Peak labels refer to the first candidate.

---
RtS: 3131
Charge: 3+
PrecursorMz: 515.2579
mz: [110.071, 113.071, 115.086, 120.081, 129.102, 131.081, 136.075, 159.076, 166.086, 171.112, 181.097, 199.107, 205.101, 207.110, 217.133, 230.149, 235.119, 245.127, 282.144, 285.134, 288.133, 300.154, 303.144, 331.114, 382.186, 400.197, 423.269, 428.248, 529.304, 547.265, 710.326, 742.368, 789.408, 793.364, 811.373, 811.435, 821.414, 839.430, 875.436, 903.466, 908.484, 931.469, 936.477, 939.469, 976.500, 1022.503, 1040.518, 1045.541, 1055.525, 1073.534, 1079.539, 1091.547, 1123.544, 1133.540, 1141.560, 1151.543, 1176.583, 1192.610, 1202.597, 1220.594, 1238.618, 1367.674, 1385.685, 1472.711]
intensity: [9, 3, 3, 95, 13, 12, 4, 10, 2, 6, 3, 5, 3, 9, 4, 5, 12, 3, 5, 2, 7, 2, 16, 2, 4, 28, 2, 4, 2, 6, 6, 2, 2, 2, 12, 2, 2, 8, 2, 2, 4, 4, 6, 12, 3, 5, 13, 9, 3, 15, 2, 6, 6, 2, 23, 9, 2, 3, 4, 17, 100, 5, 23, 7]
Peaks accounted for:
ion	m/z
y1	166.09
y2	303.14
y3	400.20
y4	547.27
y5	710.33
y6	811.37
y7	939.47
y8	1040.52
y9	1141.56
y10	1238.62
y11	1385.69
y12	1472.71
b2	159.08
y2-H2O	285.13
y3-H2O	382.19
y6-H2O	793.36
y8-H2O	1022.50
y9-H2O	1123.54
y11-H2O	1367.67
b3-H2O	288.13
a2	131.08
int(PT-CO)	171.11
int(PT-H2O)	181.10
int(PT)	199.11
int(FP-CO)	217.13
int(TK)	230.15
int(PH)	235.12
int(FP)	245.13
int(PTT-H2O)	282.14
int(PTT)	300.15
int(PTTK)	428.25
immonium H	110.07
immonium F	120.08
immonium Y	136.08
Putative peptide: ASFPTTKTYFPHF
Est. probability: 99%
Modifications: none | Precursor error: +0.7 ppm | Bonds covered: 12 of 12 | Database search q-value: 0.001 | Stretches of unproven order: none

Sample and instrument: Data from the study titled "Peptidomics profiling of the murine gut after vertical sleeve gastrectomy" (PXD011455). Biological source: Mus musculus. Tissue homogenised in 6M guanidine HCl, proteins precipitated with 80% acetonitrile, HLB micro-elution SPE, reduction and alkylation; nano and normal flow LC-MS/MS on Ultimate 3000 with Q Exactive Plus, data-dependent acquisition, intact peptide search. Experimental condition: extract: 80% acetonitrile supernatant, HLB solid phase extraction, reduced and alkylated peptides. The experiment did not involve protease digestion of the sample.